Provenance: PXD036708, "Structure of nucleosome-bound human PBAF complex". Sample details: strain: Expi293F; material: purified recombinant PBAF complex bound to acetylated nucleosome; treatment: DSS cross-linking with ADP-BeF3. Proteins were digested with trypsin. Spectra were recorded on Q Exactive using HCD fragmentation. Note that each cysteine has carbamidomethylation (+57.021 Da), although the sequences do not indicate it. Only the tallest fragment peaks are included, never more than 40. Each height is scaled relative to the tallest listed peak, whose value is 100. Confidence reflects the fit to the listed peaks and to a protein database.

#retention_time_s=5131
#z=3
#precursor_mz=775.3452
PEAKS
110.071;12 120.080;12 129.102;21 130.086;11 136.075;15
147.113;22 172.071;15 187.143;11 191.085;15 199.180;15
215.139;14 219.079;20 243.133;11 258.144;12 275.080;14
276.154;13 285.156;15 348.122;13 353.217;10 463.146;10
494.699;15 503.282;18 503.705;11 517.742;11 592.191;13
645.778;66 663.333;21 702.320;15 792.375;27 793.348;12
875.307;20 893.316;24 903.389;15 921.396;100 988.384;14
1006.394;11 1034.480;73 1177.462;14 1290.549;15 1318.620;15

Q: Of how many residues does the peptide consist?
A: Length: 21 residues.

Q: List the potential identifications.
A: M(ox)AEDEAETIGNLIEECGGLEK
ID confidence: 99%
Other contenders: n/a

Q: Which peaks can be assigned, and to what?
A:
y(1)-H2O: 129.102
y(1)-NH3: 130.086
y(1): 147.113
internal GN: 172.071
internal TI-CO: 187.143
a(2): 191.085
internal TI: 215.139
b(2): 219.079
internal IE: 243.133
y(2)-H2O: 258.144
internal CGG: 275.080
y(2): 276.154
internal IGN: 285.156
b(3): 348.122
b(4): 463.146
y(5): 503.282
y(9)++: 517.742
b(5): 592.191
b(8)-H2O: 875.307
b(8): 893.316
y(8)-H2O: 903.389
y(8): 921.396
b(9)-H2O: 988.384
b(9): 1006.394
y(9): 1034.480
b(11): 1177.462
b(12): 1290.549
y(12): 1318.620

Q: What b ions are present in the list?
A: b2, b3, b4, b5, b8, b9, b11 and b12.

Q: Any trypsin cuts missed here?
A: No missed sites.

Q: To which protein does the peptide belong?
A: Importin subunit alpha-3 (KPNA4, O00629), residues 441 to 461.